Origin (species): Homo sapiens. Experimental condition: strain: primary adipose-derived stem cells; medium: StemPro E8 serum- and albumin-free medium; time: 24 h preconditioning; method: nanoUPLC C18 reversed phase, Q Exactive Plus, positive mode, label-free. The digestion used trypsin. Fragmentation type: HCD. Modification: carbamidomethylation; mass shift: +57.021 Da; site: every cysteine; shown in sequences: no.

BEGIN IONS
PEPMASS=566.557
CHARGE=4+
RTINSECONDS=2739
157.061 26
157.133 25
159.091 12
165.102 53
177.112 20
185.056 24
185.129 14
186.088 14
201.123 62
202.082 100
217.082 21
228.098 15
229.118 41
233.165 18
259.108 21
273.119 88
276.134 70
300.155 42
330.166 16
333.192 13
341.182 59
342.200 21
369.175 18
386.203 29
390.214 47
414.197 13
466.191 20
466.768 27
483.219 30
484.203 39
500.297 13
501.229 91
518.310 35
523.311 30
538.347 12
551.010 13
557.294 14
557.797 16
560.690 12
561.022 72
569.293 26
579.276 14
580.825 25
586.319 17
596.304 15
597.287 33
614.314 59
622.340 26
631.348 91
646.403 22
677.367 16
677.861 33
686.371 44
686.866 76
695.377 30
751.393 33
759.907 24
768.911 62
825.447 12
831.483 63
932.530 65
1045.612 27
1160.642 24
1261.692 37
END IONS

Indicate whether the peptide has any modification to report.
Nope.

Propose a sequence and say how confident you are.
SNALDIIFQTDLTGQKKGWK (99%)

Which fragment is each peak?
157.133: internal AL-CO, 159.091: immonium W, 185.056: b2-NH3, 185.129: internal AL, 186.088: internal NA, 201.123: internal LD-CO, 202.082: b2, 217.082: internal TD, 229.118: internal LD, 273.119: b3, 276.134: internal FQ, 300.155: internal ALD, 330.166: internal TDL, 333.192: y2, 342.200: internal LDI, 369.175: b4-NH3, 386.203: b4, 390.214: y3, 414.197: internal NALD, 466.768: y8^2+, 483.219: b5-H2O, 484.203: b5-NH3, 500.297: y4-H2O, 501.229: b5, 518.310: y4, 523.311: y9^2+, 580.825: y10^2+, 586.319: a6, 596.304: b6-H2O, 597.287: b6-NH3, 614.314: b6, 622.340: y11-H2O^2+, 631.348: y11^2+, 646.403: y5, 686.371: y12-H2O^2+, 686.866: y12-NH3^2+, 695.377: y12^2+, 759.907: y13-H2O^2+, 768.911: y13^2+, 825.447: y14^2+, 831.483: y7, 932.530: y8, 1045.612: y9, 1160.642: y10, 1261.692: y11